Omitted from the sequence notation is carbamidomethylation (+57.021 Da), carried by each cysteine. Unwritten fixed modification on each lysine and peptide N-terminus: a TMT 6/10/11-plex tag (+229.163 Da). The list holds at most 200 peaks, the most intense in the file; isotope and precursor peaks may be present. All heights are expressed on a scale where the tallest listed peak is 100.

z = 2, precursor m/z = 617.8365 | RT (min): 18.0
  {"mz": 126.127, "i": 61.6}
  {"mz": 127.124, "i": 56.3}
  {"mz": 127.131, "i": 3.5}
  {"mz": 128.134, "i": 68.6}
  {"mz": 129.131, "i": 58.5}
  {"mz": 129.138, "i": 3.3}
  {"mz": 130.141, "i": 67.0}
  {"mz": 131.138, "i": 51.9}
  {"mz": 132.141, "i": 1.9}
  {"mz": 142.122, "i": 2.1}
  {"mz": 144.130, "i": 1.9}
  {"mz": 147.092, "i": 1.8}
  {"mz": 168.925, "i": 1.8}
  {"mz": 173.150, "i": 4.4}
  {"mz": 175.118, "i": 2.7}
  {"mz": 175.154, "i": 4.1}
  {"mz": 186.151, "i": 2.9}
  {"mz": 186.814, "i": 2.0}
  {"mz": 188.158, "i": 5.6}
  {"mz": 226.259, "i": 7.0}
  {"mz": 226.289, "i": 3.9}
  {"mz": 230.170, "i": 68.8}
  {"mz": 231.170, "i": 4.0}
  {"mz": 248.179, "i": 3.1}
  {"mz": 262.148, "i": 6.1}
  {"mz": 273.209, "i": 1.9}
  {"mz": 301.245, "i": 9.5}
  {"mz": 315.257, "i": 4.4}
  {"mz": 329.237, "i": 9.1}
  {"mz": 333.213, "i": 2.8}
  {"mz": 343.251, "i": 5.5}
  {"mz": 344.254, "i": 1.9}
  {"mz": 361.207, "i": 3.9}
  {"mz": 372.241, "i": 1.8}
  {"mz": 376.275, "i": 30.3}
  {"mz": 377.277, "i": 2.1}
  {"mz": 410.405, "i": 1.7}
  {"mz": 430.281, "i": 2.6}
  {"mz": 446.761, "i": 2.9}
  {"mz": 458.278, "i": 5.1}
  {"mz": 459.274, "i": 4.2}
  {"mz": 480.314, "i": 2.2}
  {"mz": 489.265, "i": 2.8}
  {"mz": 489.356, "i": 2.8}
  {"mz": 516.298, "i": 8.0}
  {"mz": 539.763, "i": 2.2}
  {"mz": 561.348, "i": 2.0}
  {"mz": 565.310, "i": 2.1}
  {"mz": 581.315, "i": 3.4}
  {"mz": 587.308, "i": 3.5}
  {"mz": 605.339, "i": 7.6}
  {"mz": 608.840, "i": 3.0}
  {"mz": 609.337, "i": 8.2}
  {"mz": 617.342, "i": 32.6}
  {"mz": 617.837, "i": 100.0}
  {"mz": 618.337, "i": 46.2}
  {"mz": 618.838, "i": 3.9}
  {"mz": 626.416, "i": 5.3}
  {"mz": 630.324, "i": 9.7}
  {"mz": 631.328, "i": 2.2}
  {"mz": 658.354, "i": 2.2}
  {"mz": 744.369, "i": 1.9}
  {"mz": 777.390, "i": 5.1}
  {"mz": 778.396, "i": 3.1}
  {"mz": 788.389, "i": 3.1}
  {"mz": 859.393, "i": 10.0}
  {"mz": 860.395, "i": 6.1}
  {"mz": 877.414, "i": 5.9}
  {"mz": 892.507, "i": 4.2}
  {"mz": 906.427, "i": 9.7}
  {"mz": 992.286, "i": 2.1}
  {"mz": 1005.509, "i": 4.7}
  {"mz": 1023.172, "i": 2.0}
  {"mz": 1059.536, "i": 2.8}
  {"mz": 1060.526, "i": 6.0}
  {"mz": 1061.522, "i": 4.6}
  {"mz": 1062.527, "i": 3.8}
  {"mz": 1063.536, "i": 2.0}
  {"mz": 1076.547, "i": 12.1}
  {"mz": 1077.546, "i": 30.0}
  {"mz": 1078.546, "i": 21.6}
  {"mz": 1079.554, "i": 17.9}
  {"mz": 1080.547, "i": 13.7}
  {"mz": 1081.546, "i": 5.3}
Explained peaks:
- 617.84: precursor^2
- 230.17: whole tag
- 128.13: reporter
- 130.14: reporter
- 126.13: reporter
- 129.13: reporter
- 127.12: reporter
- 131.14: reporter
- 618.34: precursor^2 13C
- 376.28: y1
- 859.39: b6
- 630.32: b4
- 906.43: y6
- 301.25: a1
- 329.24: b1
- 605.34: y3
- 860.40: b6 13C
- 458.28: b2
- 777.39: y5
- 231.17: whole tag 13C
- 618.84: precursor^2 13C2
- 127.13: reporter
- 129.14: reporter
- 778.40: y5 13C
- 430.28: a2
- 631.33: b4 13C
- 377.28: y1 13C
- 132.14: reporter 13C
- 744.37: b5
Match: VEGDNDK
P(correct): 0.95
Chemical formula: C46[13C]8H89N11[15N]2O19 | Calculated monoisotopic mass: 1233.6607 Da | Precursor mass error: -1.8 ppm | Backbone bonds with an ion: 5 of 6 | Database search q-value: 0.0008 | Taxon: Homo sapiens | Observed mass: 1233.658 Da

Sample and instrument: organism=Homo sapiens. Cell pellets lysed in SDT buffer, FASP trypsin digestion, TMT 6-plex labelling, high-pH reverse-phase fractionation, nanoLC C18 separation, Orbitrap data-dependent top10 HCD acquisition in positive mode. Cleaved with trypsin. The spectra come from Orbitrap Fusion, and fragmentation was by HCD.